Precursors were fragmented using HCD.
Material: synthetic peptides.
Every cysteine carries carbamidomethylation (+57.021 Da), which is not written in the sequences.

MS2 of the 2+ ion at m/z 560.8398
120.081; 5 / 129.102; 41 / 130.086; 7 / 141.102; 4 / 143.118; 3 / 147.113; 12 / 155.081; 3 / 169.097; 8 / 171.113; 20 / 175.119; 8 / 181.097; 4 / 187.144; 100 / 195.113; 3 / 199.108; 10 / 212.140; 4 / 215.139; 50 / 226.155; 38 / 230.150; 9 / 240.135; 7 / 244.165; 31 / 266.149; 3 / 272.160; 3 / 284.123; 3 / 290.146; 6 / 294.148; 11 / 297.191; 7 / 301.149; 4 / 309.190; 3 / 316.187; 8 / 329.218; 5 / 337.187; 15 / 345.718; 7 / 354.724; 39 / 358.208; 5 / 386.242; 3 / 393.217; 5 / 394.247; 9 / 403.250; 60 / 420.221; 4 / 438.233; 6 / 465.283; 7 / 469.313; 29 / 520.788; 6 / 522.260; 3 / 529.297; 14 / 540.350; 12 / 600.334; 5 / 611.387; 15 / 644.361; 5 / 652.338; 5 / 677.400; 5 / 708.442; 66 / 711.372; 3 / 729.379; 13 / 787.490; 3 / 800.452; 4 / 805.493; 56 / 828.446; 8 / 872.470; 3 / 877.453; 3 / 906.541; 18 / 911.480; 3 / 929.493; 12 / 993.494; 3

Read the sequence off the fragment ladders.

Neutral precursor mass: 1119.665 Da, from m/z 560.8398 at charge 2+.

y series, C-terminal end first, starting from the mass of water plus a proton (19.018):
y1 147.113: +128.095 = K
y2 244.165: +97.052 = P
y4 469.313: +225.148 = possibly K + P (order not shown)
y5 540.350: +71.037 = A
y6 611.387: +71.037 = A
y7 708.442: +97.055 = P
y8 805.493: +97.051 = P
y9 906.541: +101.048 = T
End of the y ladder to MH+: 214.13 = possibly L/I + T (order not shown)

b series, N-terminal residue first, counted from a proton (1.007):
b2 215.139: +214.132 = possibly L/I + T (order not shown)
b3 316.187: +101.048 = T

These steps get as far as {214.132}TPPAA{225.148}PK, leaving the gaps open.

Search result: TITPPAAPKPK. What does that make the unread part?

- TI: calculated 214.132, observed 214.132
- PK: calculated 225.148, observed 225.148
Calculated mass 1119.665 Da; observed 1119.665 Da.

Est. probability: 99%
Assigned peaks: 129.102 y1-H2O; 130.086 y1-NH3; 141.102 int PA-CO; 147.113 y1; 169.097 int PA; 171.113 int TP-CO; 181.097 int TP-H2O; 187.144 a2; 195.113 int PP; 199.108 int TP; 215.139 b2; 226.155 y2-H2O; 240.135 int PAA; 244.165 y2; 266.149 int PPA; 297.191 int APK; 316.187 b3; 337.187 int PPAA; 354.724 y7 2+; 394.247 int APKP; 403.250 y8 2+; 465.283 int PAAPK; 469.313 y4; 540.350 y5; 611.387 y6; 708.442 y7; 805.493 y8; 906.541 y9